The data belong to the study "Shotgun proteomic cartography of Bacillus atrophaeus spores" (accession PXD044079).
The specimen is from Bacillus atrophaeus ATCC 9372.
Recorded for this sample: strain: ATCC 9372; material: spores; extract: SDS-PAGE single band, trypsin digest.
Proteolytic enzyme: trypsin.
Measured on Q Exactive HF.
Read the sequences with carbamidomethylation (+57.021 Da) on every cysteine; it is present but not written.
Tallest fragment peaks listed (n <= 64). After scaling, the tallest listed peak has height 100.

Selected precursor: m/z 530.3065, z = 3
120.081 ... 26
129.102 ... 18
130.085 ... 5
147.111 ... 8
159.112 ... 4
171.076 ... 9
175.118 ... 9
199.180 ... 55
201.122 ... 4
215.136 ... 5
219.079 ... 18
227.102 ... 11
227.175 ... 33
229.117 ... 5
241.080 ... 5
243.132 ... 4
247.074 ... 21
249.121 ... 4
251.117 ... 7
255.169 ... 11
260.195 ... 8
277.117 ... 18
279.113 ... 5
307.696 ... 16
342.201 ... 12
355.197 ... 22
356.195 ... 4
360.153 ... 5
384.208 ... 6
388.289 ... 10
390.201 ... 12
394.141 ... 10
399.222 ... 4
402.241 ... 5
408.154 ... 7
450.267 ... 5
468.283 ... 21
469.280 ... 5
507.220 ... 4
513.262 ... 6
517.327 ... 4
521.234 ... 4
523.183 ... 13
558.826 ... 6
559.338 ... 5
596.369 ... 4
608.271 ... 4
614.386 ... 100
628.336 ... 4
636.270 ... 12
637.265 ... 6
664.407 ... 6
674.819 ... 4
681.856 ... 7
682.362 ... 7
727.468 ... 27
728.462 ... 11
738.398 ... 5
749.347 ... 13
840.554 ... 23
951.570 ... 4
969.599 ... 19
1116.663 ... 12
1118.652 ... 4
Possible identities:
1. LLDMFELLPEKLK, probability 99%
Mods: none | Chemical formula: C75H125N15O20S | Bonds covered: 12 of 12 | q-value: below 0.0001 | Protein match: Alkaline phosphatase family protein (BATR1942_04415, A0ABM5LVE3)
Assignments: [(614.386, "y5"), (199.180, "a2"), (227.175, "b2"), (727.468, "y6"), (120.081, "imm F"), (840.554, "y7"), (355.197, "int PEK"), (468.283, "int LPEK"), (247.074, "int DM"), (969.599, "y8"), (219.079, "int DM-28"), (277.117, "int FE"), (129.102, "y1-18"), (307.696, "y5(2+)"), (523.183, "int DMFE"), (749.347, "b6"), (390.201, "int FEL"), (342.201, "b3"), (1116.663, "y9"), (227.102, "int PE"), (394.141, "int DMF"), (388.289, "y3"), (260.195, "y2"), (147.111, "y1"), (408.154, "int MFE"), (558.826, "y9(2+)"), (229.117, "int LD"), (279.113, "int MF"), (130.085, "y1-17"), (738.398, "y12(2+)"), (249.121, "int FE-28"), (951.570, "y8-18"), (243.132, "int EL"), (517.327, "y4"), (596.369, "y5-18"), (201.122, "int LD-28")]